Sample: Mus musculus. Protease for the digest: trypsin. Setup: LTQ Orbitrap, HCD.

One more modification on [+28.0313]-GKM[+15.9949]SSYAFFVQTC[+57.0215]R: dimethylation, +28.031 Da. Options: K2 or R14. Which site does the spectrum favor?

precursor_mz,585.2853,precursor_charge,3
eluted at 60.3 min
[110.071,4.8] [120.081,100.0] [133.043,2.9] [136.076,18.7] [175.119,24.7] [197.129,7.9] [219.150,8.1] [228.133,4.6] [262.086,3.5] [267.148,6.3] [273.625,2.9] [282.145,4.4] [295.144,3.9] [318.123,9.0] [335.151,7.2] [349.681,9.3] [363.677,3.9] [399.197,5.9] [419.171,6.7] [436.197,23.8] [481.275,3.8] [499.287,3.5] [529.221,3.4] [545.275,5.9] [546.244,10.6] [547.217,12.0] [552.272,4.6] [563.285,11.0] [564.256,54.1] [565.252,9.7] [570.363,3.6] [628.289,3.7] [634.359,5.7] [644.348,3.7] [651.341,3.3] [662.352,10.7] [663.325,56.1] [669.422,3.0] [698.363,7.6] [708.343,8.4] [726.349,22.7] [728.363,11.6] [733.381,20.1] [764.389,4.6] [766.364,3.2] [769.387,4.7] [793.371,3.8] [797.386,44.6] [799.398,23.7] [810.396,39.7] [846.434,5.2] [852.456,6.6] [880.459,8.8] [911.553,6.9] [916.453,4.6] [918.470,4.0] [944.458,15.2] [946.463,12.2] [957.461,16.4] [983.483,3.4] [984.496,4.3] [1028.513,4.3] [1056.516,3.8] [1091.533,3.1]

Assigned site K2: [+28.0313]-GK[+28.0313]M[+15.9949]SSYAFFVQTC[+57.0215]R. Evidence: y4 at 564.256, y5 at 663.325 and b7 at 797.386. Fits K2. Does not fit R14.

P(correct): 0.90
Identified fragments:
- y1, 175.119
- y2, 335.151
- y3, 436.197
- y4, 564.256
- y5, 663.325
- y6, 810.396
- y7, 957.461
- y8, 1028.513
- b5, 563.285
- b5++, 282.145
- b6, 726.349
- b6++, 363.677
- b7, 797.386
- b7++, 399.197
- b8, 944.458
- b9, 1091.533
- y2-NH3, 318.123
- y3-NH3, 419.171
- y4-H2O, 546.244
- y4-H2O++, 273.625
- y6-NH3, 793.371
- b5-CH4SO, 499.287
- b5-H2O, 545.275
- b6-CH4SO, 662.352
- b6-H2O, 708.343
- b8-CH4SO, 880.459
- a7, 769.387
- VQ internal, 228.133
- TC[+57.0215] internal, 262.086
- FF-CO internal, 267.148
- FF internal, 295.144
- imm. F, 120.081
- imm. C(cam), 133.043
- imm. Y, 136.076